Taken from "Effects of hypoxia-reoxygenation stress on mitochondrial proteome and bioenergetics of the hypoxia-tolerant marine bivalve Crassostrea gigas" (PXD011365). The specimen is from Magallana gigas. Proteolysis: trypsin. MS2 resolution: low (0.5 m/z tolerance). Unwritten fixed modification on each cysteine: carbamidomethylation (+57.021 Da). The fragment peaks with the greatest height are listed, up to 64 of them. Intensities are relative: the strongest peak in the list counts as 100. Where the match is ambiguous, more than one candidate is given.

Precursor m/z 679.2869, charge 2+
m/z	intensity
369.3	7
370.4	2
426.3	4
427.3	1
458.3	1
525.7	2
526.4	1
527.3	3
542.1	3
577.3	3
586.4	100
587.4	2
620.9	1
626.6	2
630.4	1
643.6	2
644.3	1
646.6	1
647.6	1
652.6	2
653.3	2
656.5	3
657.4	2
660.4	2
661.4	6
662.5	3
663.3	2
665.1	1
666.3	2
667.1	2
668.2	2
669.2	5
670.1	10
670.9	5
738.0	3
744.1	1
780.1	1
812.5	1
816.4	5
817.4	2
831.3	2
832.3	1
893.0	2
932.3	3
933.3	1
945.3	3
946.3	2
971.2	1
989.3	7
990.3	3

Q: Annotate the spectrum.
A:
369.3	y(3)
370.4	y(3) iso1
426.3	y(4)
427.3	y(4) iso1
527.3	y(5)
542.1	b(5)
586.4	y(10)^2
670.1	parent-H2O^2
816.4	y(7)
817.4	y(7) iso1
932.3	b(8)
933.3	b(8) iso1
945.3	y(8)
946.3	y(8) iso1
989.3	b(9)
990.3	b(9) iso1

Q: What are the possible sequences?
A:
1. ADPEECETGPPR, probability 99%

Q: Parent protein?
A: 3-mercaptopyruvate sulfurtransferase (CGI_10009926, K1PC69), residues 113 to 124.

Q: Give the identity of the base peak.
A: Ion y(10)^2 is the peak at m/z 586.4: the last 10 residues (PEECETGPPR), charge 2+.